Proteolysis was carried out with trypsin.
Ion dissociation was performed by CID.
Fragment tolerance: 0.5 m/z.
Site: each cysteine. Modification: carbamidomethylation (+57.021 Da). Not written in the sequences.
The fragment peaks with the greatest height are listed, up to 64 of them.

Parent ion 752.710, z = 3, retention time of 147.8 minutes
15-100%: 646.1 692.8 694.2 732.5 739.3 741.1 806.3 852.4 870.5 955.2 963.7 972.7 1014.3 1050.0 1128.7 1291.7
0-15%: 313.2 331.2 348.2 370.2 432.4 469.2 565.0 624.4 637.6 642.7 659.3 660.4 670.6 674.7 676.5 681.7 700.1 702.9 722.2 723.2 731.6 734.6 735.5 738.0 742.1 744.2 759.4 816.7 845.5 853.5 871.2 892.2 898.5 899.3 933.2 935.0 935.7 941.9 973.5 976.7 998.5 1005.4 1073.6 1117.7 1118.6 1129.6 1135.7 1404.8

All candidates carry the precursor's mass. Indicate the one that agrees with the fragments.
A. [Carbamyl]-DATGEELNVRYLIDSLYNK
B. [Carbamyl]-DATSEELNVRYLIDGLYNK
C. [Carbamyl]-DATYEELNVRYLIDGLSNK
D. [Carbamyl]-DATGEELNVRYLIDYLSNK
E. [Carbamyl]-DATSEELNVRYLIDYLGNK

Answer: D
The matched b and y ions number 24 for A, 8 for B, 8 for C, 27 for D and 8 for E.

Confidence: strong, 85%
Peak labels: y(3) 348.2, y(9)²⁺ or b(10)²⁺ 565.0, y(5) 624.4, y(10)²⁺ or y(16)³⁺ 642.7, b(6) or b(11)²⁺ 646.1, y(11)²⁺ 692.8, b(12)-H2O²⁺ or y(18)-H2O³⁺ 694.2, b(12)²⁺ 702.9, y(6) 739.3, b(7) or b(13)²⁺ 759.4, y(13)²⁺ 806.3, y(7) 852.4, y(7)+i 853.5, y(14)²⁺ 870.5, b(15)²⁺ 898.5, y(15)²⁺ 935.0, b(16)²⁺ 955.2, y(16)²⁺ 963.7, b(9) 972.7, b(9)+i 973.5, b(17)²⁺ 998.5, y(17)²⁺ 1014.3, y(18)²⁺ 1050.0, y(9) or b(10) 1128.7, b(11) 1291.7, b(12) 1404.8